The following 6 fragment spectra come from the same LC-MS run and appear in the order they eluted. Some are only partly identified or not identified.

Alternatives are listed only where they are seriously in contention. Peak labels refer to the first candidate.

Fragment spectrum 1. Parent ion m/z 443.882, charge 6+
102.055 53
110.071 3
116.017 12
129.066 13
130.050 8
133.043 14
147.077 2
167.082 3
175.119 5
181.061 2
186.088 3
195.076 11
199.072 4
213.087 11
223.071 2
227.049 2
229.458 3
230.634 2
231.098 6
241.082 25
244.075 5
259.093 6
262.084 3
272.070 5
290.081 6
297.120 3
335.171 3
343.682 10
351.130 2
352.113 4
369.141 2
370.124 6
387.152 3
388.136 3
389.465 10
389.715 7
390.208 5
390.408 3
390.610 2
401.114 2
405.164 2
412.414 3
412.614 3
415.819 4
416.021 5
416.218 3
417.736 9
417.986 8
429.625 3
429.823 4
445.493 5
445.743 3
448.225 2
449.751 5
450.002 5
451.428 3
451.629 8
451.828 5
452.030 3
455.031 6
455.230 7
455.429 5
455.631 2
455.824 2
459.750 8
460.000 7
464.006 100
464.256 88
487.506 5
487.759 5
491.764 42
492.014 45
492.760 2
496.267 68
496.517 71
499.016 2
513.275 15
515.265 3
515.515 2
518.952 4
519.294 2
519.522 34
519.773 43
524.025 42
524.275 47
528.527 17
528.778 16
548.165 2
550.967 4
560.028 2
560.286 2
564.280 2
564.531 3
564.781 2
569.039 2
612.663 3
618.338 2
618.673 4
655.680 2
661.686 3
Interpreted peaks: {"102.055": "a1", "110.071": "immonium H", "133.043": "immonium C(cam)", "175.119": "y1", "229.458": "y5(3+)", "230.634": "y3(2+)", "231.098": "a2", "241.082": "b2-H2O", "259.093": "b2", "335.171": "y5-NH3(2+)", "343.682": "y5(2+)", "370.124": "b3-H2O", "388.136": "b3", "518.952": "y12(3+)", "548.165": "b4", "618.338": "y15(3+)", "618.673": "y15(3+)+i"}
Sequence: EEEC[Carbamidomethyl]EEGQIPRPRPQHPERER 55%

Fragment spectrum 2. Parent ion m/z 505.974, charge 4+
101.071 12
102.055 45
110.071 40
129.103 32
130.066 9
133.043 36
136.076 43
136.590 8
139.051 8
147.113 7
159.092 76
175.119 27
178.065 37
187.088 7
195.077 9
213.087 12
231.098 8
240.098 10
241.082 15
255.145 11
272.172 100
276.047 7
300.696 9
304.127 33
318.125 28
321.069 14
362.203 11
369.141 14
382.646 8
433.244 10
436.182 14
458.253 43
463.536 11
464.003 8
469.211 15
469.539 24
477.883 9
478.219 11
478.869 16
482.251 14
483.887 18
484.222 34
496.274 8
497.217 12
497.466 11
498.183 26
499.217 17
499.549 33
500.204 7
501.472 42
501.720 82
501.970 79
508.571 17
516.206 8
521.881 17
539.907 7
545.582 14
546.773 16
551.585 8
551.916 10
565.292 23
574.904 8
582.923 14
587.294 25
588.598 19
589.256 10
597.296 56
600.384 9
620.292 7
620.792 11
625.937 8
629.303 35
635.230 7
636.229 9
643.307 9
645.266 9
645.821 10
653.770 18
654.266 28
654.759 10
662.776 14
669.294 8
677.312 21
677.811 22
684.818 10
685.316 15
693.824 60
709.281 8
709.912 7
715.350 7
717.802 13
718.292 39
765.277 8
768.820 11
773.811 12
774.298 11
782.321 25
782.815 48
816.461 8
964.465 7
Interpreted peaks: {"101.071": "a1", "102.055": "immonium E", "110.071": "immonium H", "136.590": "y2(2+)", "159.092": "immonium W", "175.119": "y1", "240.098": "b2-H2O", "241.082": "b2-NH3", "255.145": "y2-NH3", "272.172": "y2", "318.125": "b5(2+)", "369.141": "b3-H2O", "382.646": "b6(2+)", "436.182": "b10(3+)", "458.253": "y3", "478.219": "y7-H2O(2+)", "478.869": "b11(3+)", "498.183": "b4", "501.472": "prec-H2O(4+)", "501.720": "prec-NH3(4+)", "501.970": "prec-NH3(4+)+i", "508.571": "y11(3+)", "521.881": "b12(3+)", "545.582": "y12(3+)", "587.294": "y4", "588.598": "y13(3+)", "620.292": "y9-H2O(2+)", "620.792": "y9-NH3(2+)", "629.303": "y9(2+)", "653.770": "b10(2+)", "654.266": "b10(2+)+i", "684.818": "y10-H2O(2+)", "685.316": "y10-NH3(2+)", "693.824": "y10(2+)", "709.281": "b11-NH3(2+)", "715.350": "y5", "717.802": "b11(2+)", "773.811": "b12-NH3(2+)", "782.321": "b12(2+)"}
Sequence: QEEE[Dehydrated]HEQREEQEWPR 35% / QEE[Dehydrated]EHEQREEQEWPR 30% / QEEEHE[Dehydrated]QREEQEWPR 15% / QE[Dehydrated]EEHEQREEQEWPR 5%
The fragments leave the site open.

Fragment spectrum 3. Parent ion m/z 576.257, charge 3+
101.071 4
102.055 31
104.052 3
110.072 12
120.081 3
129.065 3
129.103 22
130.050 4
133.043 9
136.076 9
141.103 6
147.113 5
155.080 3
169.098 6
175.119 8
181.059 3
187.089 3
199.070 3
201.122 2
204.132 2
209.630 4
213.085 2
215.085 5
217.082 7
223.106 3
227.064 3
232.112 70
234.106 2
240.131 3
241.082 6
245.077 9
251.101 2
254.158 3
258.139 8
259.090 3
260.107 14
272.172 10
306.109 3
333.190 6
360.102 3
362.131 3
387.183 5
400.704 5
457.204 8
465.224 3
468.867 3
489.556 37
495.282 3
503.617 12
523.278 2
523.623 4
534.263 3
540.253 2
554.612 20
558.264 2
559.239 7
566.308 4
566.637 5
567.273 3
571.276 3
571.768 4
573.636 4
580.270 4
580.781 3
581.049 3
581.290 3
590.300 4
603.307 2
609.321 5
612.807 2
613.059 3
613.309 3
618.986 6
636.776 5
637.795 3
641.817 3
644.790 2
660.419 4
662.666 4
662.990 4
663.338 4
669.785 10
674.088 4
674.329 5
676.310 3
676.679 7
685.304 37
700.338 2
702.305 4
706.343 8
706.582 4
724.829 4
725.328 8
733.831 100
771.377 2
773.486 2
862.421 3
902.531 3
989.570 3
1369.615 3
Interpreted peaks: {"102.055": "immonium E", "104.052": "immonium M", "129.103": "y1-H2O", "133.043": "a1", "136.076": "immonium Y", "147.113": "y1", "204.132": "y2", "232.112": "a2", "260.107": "b2", "457.204": "y12(3+)", "489.556": "y13(3+)", "636.776": "y11(2+)", "685.304": "y12(2+)", "724.829": "y13-H2O(2+)", "725.328": "y13-H2O(2+)+i", "733.831": "y13(2+)"}
Sequence: C[Carbamidomethyl]VPPGTYGNREMC[Carbamidomethyl]GK with an M+1 precursor 70%

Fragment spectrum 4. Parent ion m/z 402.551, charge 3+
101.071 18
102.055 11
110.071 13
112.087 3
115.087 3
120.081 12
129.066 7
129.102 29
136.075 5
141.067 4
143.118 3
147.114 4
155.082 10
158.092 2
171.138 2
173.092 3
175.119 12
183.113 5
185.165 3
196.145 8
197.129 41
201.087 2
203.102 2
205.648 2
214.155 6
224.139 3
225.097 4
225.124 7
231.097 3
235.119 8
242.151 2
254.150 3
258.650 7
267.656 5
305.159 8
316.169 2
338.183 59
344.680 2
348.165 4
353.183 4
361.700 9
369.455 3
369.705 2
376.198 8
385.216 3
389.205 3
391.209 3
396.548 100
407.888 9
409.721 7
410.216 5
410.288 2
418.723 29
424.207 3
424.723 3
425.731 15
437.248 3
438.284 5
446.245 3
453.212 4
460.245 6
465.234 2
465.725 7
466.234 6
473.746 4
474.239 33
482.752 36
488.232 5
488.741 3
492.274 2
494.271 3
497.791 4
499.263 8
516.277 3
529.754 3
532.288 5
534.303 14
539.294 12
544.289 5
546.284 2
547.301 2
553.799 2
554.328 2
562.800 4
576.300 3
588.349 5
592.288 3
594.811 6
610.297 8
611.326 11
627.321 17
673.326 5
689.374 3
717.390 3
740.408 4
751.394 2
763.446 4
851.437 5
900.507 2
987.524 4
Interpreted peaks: {"101.071": "a1", "112.087": "immonium R-NH3", "136.075": "immonium Y", "158.092": "y1-NH3", "175.119": "y1", "214.155": "a2", "224.139": "b2-H2O", "225.124": "b2-NH3", "242.151": "b2", "305.159": "y4(2+)", "338.183": "y2", "353.183": "b3-NH3", "361.700": "y5(2+)", "396.548": "prec-H2O(3+)", "409.721": "y6-H2O(2+)", "418.723": "y6(2+)", "425.731": "b7-H2O(2+)", "453.212": "y3", "473.746": "y7-H2O(2+)", "474.239": "y7-NH3(2+)", "482.752": "y7(2+)", "499.263": "NLRD internal", "539.294": "y8(2+)", "592.288": "y4-NH3", "851.437": "b7-NH3"}
Sequence: QLQNLRDYR 99%
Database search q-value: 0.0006

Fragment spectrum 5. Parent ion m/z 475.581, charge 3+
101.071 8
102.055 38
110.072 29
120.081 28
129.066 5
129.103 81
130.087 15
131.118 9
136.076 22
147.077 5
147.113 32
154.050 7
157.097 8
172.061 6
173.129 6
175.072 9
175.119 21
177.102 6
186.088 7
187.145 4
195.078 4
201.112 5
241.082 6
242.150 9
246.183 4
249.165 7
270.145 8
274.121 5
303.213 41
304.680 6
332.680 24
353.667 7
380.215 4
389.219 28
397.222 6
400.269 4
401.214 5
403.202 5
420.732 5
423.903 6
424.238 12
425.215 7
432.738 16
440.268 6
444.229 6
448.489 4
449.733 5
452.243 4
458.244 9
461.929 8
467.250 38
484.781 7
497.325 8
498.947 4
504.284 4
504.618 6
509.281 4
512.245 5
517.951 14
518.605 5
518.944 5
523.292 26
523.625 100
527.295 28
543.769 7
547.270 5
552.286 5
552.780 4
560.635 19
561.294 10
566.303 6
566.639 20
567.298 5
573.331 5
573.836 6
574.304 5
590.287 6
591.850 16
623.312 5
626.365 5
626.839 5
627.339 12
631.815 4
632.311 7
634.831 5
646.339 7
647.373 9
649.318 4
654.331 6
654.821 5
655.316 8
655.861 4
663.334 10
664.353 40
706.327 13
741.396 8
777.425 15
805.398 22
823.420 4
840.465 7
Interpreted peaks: {"110.072": "immonium H", "120.081": "immonium F", "129.103": "a2", "130.087": "y1-NH3", "147.113": "y1", "157.097": "b2", "246.183": "y2", "270.145": "S[Dehydrated]SL internal", "332.680": "y6(2+)", "380.215": "y7-H2O(2+)", "389.219": "y7(2+)", "425.215": "SLHS internal", "432.738": "y8(2+)", "440.268": "y4", "449.733": "b9(2+)", "458.244": "y9-H2O(2+)", "467.250": "y9(2+)", "509.281": "y5-H2O", "527.295": "y5", "552.286": "y11-H2O(2+)", "552.780": "y11-NH3(2+)", "561.294": "y11(2+)", "590.287": "b12(2+)", "634.831": "y12(2+)", "646.339": "y6-H2O", "654.331": "y13-H2O(2+)", "654.821": "y13-NH3(2+)", "655.316": "y13-NH3(2+)+i", "663.334": "y13(2+)", "664.353": "y6", "777.425": "y7"}
Sequence: VGFSTS[Dehydrated]SLHSHGVK 60% / VGFST[Dehydrated]SSLHSHGVK 10% / VGFS[Dehydrated]TSSLHSHGVK 10% / VGFSTSS[Dehydrated]LHSHGVK 5%
The fragments leave the site open.

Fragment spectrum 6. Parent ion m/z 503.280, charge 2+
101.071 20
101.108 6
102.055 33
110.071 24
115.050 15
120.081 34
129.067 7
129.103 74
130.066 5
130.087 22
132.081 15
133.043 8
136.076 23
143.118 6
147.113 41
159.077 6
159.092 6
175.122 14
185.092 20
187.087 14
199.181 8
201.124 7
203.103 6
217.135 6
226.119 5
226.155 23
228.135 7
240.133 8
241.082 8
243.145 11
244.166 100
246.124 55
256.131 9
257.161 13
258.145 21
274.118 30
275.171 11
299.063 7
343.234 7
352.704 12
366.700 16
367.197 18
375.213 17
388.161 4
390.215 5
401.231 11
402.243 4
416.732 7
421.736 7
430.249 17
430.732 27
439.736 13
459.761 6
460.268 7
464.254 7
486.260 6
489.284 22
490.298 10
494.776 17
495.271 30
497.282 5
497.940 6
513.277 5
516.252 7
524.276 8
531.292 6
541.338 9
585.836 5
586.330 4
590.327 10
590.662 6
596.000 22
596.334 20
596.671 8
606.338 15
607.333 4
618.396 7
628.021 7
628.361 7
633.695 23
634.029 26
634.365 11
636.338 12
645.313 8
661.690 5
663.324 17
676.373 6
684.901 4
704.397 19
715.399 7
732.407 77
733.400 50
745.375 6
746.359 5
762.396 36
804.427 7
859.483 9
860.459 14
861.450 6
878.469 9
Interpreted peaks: {"101.108": "immonium K", "120.081": "immonium F", "129.103": "y1-H2O", "130.087": "y1-NH3", "147.113": "y1", "159.092": "immonium W", "226.155": "y2-H2O", "244.166": "y2", "246.124": "a2", "274.118": "b2", "343.234": "y3", "388.161": "b3", "390.215": "NKF internal", "459.761": "y7(2+)", "489.284": "NKFV internal", "490.298": "y4", "516.252": "b4", "618.396": "y5", "645.313": "b5-H2O", "663.324": "b5", "745.375": "b6-NH3", "762.396": "b6"}
Sequence: SWNKFVPK 99%
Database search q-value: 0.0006

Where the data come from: Proteolytic enzyme: trypsin. The instrument was Orbitrap Exploris 480, and the fragmentation method was HCD.